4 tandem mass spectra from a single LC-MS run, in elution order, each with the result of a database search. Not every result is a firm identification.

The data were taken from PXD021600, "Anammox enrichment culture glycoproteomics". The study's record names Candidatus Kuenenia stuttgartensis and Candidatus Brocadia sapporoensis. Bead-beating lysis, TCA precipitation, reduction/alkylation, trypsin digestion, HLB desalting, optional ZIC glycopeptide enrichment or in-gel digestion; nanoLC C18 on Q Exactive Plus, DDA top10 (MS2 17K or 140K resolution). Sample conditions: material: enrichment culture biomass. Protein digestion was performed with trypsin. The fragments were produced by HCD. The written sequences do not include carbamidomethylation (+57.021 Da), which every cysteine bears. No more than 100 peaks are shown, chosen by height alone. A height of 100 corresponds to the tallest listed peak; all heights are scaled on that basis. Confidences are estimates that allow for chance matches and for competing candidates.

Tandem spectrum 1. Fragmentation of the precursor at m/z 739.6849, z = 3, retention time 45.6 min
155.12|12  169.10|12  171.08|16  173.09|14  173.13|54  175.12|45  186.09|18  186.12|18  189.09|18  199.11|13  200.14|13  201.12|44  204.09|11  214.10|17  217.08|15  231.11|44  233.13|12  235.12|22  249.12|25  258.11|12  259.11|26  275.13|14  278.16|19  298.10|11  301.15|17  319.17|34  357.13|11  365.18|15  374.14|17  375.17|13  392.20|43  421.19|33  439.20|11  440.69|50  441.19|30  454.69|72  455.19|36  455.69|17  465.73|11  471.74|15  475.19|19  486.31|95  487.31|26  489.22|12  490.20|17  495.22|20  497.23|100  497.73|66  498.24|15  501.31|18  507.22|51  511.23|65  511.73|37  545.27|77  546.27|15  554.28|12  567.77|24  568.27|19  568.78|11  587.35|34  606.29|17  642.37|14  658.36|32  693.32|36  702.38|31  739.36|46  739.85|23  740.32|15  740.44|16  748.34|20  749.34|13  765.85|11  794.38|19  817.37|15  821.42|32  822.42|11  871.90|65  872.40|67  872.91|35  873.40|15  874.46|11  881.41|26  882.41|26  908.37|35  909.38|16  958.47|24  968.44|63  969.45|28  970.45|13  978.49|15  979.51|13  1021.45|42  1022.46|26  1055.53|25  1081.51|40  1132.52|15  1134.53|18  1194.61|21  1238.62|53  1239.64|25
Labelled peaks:
278.16  y2 +MK
392.20  y3 +N
507.22  y4 +D
606.29  y5 +V
693.32  y6 +S
794.38  y7 +T
881.41  y8 +S
968.44  y9 +S
1081.51  y10 +L
1194.61  y11 +I
201.12  b2 +IS
748.34  b7
908.37  b8 +C
454.69  b8^2+
1021.45  b9 +I
511.23  b9^2+
1134.53  b10 +I
567.77  b10^2+
375.17  y3-NH3
489.22  y4-H2O
490.20  y4-NH3
173.13  a2
455.19  b8^2+ iso1
455.69  b8^2+ iso2
511.73  b9^2+ iso1
568.27  b10^2+ iso1
568.78  b10^2+ iso2
749.34  b7 iso1
882.41  y8 iso1
909.38  b8 iso1
969.45  y9 iso1
970.45  y9 iso2
1022.46  b9 iso1
Proposed peptides:
1) ISEGSHHCIILSSTSVDNMK with an M+2 precursor (high)
Modified residues: only the fixed ones
Order taken from the database: I1-S2, E3-H7, M19-K20

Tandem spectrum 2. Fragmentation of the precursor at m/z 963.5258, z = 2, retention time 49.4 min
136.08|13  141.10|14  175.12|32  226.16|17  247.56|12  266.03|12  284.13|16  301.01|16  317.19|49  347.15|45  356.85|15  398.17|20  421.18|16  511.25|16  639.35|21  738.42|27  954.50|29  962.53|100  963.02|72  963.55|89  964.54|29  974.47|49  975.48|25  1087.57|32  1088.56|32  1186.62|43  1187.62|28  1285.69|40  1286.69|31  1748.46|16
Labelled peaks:
175.12  y1 +R
317.19  y3 +AA
974.47  y11
1186.62  y13 +VI
1285.69  y14 +V
226.16  b2 +KP
639.35  b6
738.42  b7 +V
284.13  int PGE
398.17  int PGEN
975.48  y11 iso1
1187.62  y13 iso1
1286.69  y14 iso1
Proposed peptides:
1) KPGENIVVIGGGNSAVDAAR with an M+2 precursor (high)
Modified residues: none
Order taken from the database: K1-P2, G3-I6, V8-I9, G10-D17

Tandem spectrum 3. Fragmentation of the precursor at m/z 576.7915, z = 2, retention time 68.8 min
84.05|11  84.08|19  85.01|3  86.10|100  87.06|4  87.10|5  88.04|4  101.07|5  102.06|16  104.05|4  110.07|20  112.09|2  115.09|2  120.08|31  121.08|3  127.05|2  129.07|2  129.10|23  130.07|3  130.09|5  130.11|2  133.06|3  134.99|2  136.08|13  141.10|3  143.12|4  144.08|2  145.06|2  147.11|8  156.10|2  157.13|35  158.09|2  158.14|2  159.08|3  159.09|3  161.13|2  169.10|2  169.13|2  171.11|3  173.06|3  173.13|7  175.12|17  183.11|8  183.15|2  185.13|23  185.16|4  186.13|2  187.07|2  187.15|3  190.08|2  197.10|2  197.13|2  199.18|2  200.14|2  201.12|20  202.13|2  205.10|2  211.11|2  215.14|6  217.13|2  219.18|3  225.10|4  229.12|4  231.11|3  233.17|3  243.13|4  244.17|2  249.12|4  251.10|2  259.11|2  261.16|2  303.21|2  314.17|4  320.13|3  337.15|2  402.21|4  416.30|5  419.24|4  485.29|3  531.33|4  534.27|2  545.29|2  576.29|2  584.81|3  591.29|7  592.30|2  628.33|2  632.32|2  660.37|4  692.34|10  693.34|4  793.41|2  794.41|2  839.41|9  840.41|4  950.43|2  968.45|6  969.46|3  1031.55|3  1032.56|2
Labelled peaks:
175.12  y1 +R
419.24  y3 +PF
534.27  y4 +S[Formyl]
591.29  y5 +G
692.34  y6 +T
839.41  y7 +F
968.45  y8 +E
185.13  b2 +AL
314.17  b3 +E
158.09  y1-NH3
402.21  y3-NH3
950.43  y8-H2O
157.13  a2
145.06  int GS[Formyl]-CO
159.08  int TG
173.06  int GS[Formyl]
215.14  int LE-CO
231.11  int FT-H2O
243.13  int LE
249.12  int FT
84.05  immonium E-H2O
86.10  immonium L/I
102.06  immonium E
112.09  immonium R-NH3
120.08  immonium F
87.10  immonium L/I iso1
121.08  immonium F iso1
158.14  a2 iso1
186.13  b2 iso1
592.30  y5 iso1
693.34  y6 iso1
840.41  y7 iso1
969.46  y8 iso1
Proposed peptides:
1) ALEFTGS[Formyl]PFR (high)
Modified residues: formylation on S7
Precursor error: +6.3 ppm
Order taken from the database: A1-L2, P8-F9

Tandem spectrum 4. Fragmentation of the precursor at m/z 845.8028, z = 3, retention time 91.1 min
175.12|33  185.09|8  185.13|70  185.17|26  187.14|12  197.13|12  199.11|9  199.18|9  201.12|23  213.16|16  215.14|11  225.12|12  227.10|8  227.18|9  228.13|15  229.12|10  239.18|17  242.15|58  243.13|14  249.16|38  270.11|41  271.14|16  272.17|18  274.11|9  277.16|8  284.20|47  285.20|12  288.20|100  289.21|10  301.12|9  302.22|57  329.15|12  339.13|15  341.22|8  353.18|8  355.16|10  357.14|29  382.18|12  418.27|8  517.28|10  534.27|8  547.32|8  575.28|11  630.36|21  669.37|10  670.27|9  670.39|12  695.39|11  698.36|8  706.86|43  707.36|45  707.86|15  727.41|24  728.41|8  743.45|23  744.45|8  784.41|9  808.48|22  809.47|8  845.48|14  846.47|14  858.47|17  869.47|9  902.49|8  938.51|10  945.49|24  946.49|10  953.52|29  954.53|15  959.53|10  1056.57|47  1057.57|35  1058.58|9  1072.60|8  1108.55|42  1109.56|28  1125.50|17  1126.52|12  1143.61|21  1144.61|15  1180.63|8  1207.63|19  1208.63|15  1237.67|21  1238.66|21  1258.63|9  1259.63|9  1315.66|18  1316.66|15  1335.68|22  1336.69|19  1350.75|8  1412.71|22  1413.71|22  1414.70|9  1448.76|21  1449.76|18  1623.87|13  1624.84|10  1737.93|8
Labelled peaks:
418.27  y4
669.37  y6 +NH
953.52  y9 +GNL
1180.63  y11 +NL
1237.67  y12 +G
1350.75  y13 +I
1623.87  y16 +SGE
185.13  b2 +LA
284.20  b3 +V
201.12  y4-NH3^2+
938.51  y19-NH3^2+
1448.76  b15-H2O
285.20  b3 iso1
954.53  y9 iso1
1449.76  b15-H2O iso1
Proposed peptides:
1) LAVIENGVLSGEIGNLGNLNHATVK with an M+3 precursor (low)
2) LAVIEN[Deamidated]GVLSGEIGNLGNLNHATVK with an M+2 precursor (low)